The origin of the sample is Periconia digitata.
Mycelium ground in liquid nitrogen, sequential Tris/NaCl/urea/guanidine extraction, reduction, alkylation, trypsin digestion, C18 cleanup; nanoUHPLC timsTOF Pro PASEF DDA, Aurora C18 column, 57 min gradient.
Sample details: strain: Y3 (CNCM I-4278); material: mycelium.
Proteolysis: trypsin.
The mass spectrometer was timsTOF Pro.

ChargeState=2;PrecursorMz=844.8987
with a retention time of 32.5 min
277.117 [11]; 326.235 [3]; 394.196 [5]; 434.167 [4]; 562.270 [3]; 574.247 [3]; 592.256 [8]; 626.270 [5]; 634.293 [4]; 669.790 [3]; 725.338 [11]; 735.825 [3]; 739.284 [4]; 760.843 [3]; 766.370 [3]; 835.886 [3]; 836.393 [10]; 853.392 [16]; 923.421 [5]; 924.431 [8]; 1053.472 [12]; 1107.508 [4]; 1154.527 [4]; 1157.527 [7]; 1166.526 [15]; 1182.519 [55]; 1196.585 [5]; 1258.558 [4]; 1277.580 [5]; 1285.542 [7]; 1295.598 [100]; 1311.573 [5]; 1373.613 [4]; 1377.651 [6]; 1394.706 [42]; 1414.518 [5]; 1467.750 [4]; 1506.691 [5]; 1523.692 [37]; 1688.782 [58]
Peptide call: VHGMSNVQAEELVEF
Certainty: almost certain
Formula: C73H113N19O25S | Calculated monoisotopic mass: 1687.7876 Da | Precursor error: -2.8 ppm | Matched intensity: 70% | Bond coverage: 8 of 14 | Species: Periconia digitata | Order not fixed by the main ion series: V1-N6, V13-E14
Assignments:
b12	1295.60
p	1688.78
b11	1182.52
b14	1523.69
b8	853.39
b10	1053.47
y2-18	277.12
b7	725.34
y7	836.39
b9	924.43
b13-17	1377.65
b14-17	1506.69
b6	626.27
y3	394.20
b12-18	1277.58
a11	1154.53
p-18(2+)	835.89